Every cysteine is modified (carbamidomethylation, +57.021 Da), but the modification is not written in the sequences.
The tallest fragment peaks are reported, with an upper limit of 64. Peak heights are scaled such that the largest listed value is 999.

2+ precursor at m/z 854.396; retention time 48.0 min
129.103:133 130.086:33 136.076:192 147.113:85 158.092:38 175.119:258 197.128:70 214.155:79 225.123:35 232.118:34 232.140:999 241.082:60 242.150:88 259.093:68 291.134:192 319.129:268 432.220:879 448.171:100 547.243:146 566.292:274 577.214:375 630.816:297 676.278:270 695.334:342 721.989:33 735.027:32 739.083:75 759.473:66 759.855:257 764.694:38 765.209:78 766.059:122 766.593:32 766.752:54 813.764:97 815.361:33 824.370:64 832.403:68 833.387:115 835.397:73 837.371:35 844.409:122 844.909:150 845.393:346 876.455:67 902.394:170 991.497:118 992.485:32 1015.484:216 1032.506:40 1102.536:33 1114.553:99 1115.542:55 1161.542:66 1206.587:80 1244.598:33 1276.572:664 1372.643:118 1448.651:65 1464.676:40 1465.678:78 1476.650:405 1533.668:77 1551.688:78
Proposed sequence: [Delta:H(2)C(2)]-YEEEVLSREDAEGR
Probability: 0.85
Mods: an acetaldehyde adduct on the N-terminus
Matched intensity: 73%
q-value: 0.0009
Measured neutral mass: 1706.777 Da
Stretches of unproven order: L6-R8, A11-E12
Ions assigned:
Imm-Y 136.08
y1-NH3+ 158.09
y1+ 175.12
y2+ 232.14
int. EE-H2O 241.08
int. EE 259.09
a2+ 291.13
b2+ 319.13
y4+ 432.22
b3+ 448.17
y5+ 547.24
y10++ 566.29
b4+ 577.21
y11++ 630.82
b5+ 676.28
y12++ 695.33
y13++ 759.86
y7-NH3+ 815.36
precursor-H2O++ 845.39
y8-NH3+ 902.39
b8+ 1032.51
y10-NH3+ 1114.55
b9+ 1161.54
b10+ 1276.57
y12-NH3+ 1372.64
a12+ 1448.65
b12+ 1476.65
b13+ 1533.67

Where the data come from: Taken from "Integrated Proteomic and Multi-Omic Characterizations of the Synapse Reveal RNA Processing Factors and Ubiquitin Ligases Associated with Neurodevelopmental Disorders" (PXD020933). The study's record names Homo sapiens and Mus musculus. The sample: strain: hiPSC-derived induced neurons; material: induced neurons; time: 3 weeks; extract: postsynaptic density fraction. The proteins underwent trypsin digestion. Fragmentation was carried out by HCD, with Q Exactive as the instrument.